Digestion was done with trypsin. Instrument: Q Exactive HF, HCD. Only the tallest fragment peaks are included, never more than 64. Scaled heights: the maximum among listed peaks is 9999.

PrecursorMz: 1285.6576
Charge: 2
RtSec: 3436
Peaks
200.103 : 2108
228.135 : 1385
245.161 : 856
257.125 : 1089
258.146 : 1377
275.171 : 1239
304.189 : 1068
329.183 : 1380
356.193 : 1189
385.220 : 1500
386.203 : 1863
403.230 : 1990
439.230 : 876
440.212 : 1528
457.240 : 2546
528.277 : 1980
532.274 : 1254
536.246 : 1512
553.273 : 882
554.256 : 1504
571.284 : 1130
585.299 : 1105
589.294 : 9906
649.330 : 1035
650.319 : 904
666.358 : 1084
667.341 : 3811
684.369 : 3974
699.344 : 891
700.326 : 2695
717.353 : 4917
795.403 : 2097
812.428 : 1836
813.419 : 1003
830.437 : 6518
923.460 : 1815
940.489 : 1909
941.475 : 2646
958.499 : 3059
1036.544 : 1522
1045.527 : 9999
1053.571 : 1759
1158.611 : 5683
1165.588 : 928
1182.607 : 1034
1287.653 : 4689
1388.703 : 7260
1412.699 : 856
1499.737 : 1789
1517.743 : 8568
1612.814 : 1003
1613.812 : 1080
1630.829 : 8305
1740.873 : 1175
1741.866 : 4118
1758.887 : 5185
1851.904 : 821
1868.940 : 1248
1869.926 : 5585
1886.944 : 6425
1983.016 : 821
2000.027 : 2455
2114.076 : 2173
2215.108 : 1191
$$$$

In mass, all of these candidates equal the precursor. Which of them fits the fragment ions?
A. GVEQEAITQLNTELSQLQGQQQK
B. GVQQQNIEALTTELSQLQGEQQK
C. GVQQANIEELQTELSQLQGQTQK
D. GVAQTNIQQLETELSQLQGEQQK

D; GVAQTNIQQLETELSQLQGEQQK. A count of matched b and y ions gives 5 for A, 15 for B, 1 for C and 30 for D.

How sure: 99%
Annotation: 275.171 y2, 403.230 y3, 532.274 y4, 589.294 y5, 717.353 y6, 830.437 y7, 958.499 y8, 1045.527 y9, 1158.611 y10, 1287.653 y11, 1388.703 y12, 1517.743 y13, 1630.829 y14, 1758.887 y15, 1886.944 y16, 2000.027 y17, 2114.076 y18, 2215.108 y19, 228.135 b3, 356.193 b4, 457.240 b5, 571.284 b6, 684.369 b7, 812.428 b8, 940.489 b9, 1053.571 b10, 1182.607 b11, 1412.699 b13, 1612.814 b15, 1740.873 b16, 258.146 y2-NH3, 385.220 y3-H2O, 386.203 y3-NH3, 699.344 y6-H2O, 700.326 y6-NH3, 941.475 y8-NH3, 1499.737 y13-H2O, 1613.812 y14-NH3, 1741.866 y15-NH3, 1868.940 y16-H2O, 1869.926 y16-NH3, 1983.016 y17-NH3, 439.230 b5-H2O, 440.212 b5-NH3, 553.273 b6-H2O, 554.256 b6-NH3, 666.358 b7-H2O, 667.341 b7-NH3, 795.403 b8-NH3, 923.460 b9-NH3, 1036.544 b10-NH3, 1165.588 b11-NH3, 200.103 internal AQ, 257.125 internal QQ, 329.183 internal TNI